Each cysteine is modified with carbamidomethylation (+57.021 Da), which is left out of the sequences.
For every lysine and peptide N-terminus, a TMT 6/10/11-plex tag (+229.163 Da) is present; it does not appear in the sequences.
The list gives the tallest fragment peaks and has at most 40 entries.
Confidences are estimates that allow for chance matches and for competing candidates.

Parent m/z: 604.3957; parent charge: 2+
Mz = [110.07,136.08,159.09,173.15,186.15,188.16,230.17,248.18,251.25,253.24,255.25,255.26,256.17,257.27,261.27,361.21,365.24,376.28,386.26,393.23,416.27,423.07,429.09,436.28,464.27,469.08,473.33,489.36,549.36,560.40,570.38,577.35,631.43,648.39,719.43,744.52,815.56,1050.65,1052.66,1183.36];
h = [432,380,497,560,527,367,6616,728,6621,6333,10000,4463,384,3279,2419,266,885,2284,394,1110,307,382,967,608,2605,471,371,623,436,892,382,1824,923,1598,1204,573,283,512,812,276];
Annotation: 136.08 = imm. Y | 230.17 = whole tag | 256.17 = AIA internal | 365.24 = a1 | 376.28 = y1 | 393.23 = b1 | 436.28 = a2 | 464.27 = b2 | 489.36 = y2 | 549.36 = a3 | 560.40 = y3 | 577.35 = b3 | 631.43 = y4 | 648.39 = b4 | 719.43 = b5 | 744.52 = y5 | 815.56 = y6
Candidates:
1) YAIAAIK: secure
Modified residues: only the fixed ones
Chemical formula: C52[13C]8H100N10[15N]2O13
Monoisotopic mass: 1206.7742 Da
Precursor error: +2.2 ppm
Share of listed intensity explained: 36%
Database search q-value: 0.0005
Source protein: Hepatocyte growth factor-regulated tyrosine kinase substrate (A0A3Q2CNW9)
Location: 44-50
Protein's organism: Cyprinodon variegatus
Stretches of unproven order: none

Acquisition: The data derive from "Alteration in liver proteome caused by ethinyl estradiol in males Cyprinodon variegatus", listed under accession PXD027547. Sample organism: Cyprinodon variegatus. Conditions of this sample: run type: fraction series; material: liver; sex: male; TMT mix: 5 ethinyl estradiol 100 ng/L pools and 5 solvent control (DMSO) pools; time: 7 days exposure. The peptides result from digestion with trypsin. MS instrument: LTQ Orbitrap Elite.